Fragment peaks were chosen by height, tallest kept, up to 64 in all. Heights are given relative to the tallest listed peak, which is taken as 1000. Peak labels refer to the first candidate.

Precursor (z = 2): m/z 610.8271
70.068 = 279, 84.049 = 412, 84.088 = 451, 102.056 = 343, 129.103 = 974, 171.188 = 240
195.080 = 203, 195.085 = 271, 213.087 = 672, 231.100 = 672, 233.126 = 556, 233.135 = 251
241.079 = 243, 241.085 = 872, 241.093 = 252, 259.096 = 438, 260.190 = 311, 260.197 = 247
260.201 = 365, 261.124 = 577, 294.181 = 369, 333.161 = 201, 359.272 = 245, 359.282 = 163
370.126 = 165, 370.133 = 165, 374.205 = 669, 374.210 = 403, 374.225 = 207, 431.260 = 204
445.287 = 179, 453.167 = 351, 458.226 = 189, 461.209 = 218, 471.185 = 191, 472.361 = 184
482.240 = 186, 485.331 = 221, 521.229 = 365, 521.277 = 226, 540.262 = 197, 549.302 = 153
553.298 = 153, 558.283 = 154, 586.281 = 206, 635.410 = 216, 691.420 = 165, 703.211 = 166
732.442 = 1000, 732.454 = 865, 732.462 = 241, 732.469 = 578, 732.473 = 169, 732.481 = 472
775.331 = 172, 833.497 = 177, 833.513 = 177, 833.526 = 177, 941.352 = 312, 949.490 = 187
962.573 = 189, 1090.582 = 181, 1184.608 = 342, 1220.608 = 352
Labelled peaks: y2 at 260.197 | y3 at 359.272 | y5 at 635.410 | y6 at 732.462 | y7 at 833.513 | y8 at 962.573 | b2 at 259.096 | b2-H2O at 241.079 | b3-H2O at 370.126 | a1 at 102.056 | a2 at 231.100 | immonium P at 70.068
Peptide: EEETPYLVKL
Assignment confidence: weak
Could also be: EEETPYLVKI [weak]
I/L variants: identical fragment masses.
Neutral mass: 1219.640 Da

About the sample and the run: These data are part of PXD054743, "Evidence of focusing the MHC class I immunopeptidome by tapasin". Organism(s): Homo sapiens. Sample conditions: strain: LCL 721.220; material: B-lymphoblast cell line; genotype: HLA-B*44:05 with tapasin; extract: MHC class I immunoaffinity purified peptides, acid eluted; fraction: 1. The peptides were not produced by a protease digestion step. Data acquired on TripleTOF 5600.